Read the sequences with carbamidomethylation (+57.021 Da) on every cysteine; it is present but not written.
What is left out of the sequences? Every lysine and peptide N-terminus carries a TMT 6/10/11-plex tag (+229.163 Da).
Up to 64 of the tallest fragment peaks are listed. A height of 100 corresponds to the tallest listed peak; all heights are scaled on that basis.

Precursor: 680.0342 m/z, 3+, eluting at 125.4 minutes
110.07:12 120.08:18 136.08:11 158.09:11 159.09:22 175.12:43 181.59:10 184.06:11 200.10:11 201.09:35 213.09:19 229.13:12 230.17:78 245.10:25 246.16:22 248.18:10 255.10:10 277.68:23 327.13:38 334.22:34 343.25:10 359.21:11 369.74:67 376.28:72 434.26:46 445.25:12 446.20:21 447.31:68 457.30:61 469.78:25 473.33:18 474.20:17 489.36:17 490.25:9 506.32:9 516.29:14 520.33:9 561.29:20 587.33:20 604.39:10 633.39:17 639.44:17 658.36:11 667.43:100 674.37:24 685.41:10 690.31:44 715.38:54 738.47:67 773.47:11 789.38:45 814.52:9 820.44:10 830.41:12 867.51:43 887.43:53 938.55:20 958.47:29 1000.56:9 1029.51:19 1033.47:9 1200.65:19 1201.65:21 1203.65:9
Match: GLGPLAEAAAAGDGAAAAGAAR (confidence 99%)
PTMs: only the fixed ones | Calculated monoisotopic mass: 2037.0806 Da | Error: +0.1 ppm | Observed mass: 2037.081 Da | Order not fixed by the main ion series: G1-G3, P4-L5, A18-A20
Peaks accounted for: y_1-NH3 at 158.09, y_1 at 175.12, internal AAG at 200.10, y_2-NH3 at 229.13, cleaved tag at 230.17, y_2 at 246.16, y_5 at 445.25, b_3 at 457.30, y_6 at 516.29, y_7 at 587.33, a_5 at 639.44, y_8 at 658.36, b_5 at 667.43, y_9 at 715.38, b_6 at 738.47, y_10 at 830.41, b_7 at 867.51, y_11 at 887.43, b_8 at 938.55, y_12 at 958.47, y_13 at 1029.51

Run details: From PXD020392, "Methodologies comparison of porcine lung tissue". The specimen is from Sus scrofa domesticus. The sample: material: lung tissue; tmt mix: control and hydrogen sulfide inhalation lung samples; fraction: fraction 4. Proteins were proteolysed with trypsin. Instrument used: Orbitrap Fusion Lumos. Fragmentation used: HCD.